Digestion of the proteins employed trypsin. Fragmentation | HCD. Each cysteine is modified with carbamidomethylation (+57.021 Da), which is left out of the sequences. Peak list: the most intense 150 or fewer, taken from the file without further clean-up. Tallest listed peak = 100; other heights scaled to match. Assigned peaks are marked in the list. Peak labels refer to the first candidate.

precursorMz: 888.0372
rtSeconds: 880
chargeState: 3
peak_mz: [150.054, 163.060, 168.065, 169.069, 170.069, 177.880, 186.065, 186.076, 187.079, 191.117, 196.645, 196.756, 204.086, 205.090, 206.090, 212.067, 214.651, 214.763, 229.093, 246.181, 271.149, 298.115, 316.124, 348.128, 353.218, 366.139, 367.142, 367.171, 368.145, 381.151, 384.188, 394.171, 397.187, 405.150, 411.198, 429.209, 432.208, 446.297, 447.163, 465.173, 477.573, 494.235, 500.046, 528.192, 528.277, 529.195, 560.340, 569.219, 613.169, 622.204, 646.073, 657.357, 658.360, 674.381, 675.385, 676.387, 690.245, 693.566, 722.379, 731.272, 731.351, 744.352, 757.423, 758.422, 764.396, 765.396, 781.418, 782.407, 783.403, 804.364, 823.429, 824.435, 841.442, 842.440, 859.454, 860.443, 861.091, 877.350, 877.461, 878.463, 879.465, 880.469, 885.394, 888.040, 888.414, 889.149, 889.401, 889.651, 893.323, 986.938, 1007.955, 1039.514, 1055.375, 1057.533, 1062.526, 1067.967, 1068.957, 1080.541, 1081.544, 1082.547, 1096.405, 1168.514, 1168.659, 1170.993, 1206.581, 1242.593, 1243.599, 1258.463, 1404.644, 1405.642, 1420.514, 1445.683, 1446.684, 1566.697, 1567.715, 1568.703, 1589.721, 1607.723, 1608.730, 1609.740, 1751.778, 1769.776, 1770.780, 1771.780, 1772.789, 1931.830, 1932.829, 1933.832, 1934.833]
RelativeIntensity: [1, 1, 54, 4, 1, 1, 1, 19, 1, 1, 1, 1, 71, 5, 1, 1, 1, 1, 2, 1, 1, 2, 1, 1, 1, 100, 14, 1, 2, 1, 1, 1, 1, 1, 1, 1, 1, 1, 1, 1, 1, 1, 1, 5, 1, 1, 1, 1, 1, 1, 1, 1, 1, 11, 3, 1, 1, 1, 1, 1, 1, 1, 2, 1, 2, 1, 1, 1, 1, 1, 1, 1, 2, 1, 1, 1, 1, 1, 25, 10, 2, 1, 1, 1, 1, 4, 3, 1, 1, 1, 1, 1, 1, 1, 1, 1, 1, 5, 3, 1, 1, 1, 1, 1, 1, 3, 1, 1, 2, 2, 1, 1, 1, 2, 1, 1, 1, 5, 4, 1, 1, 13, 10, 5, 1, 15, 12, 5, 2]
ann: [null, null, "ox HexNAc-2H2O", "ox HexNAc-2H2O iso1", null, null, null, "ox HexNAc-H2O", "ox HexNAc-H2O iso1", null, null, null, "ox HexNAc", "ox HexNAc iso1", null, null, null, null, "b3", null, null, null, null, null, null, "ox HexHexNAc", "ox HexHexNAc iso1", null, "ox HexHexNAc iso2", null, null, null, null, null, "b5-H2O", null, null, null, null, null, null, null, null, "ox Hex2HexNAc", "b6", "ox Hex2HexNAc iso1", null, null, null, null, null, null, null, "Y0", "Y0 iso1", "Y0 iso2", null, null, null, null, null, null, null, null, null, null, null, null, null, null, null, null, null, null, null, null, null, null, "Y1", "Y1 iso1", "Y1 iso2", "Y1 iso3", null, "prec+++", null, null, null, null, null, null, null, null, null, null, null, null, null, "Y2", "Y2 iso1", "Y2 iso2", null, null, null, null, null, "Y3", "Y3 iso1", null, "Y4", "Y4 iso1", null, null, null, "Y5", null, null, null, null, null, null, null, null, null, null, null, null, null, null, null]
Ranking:
* GGN[Glycan:HexNAc5Hex6]LSVK - fairly confident
PTMs: an N-glycan of composition HexNAc5Hex6 on N3; Chemical formula: C104H176N14O65; Precursor mass error: +0.0 ppm; Observed mass: 2661.090 Da; Order taken from the database: G1-N3, L4-V6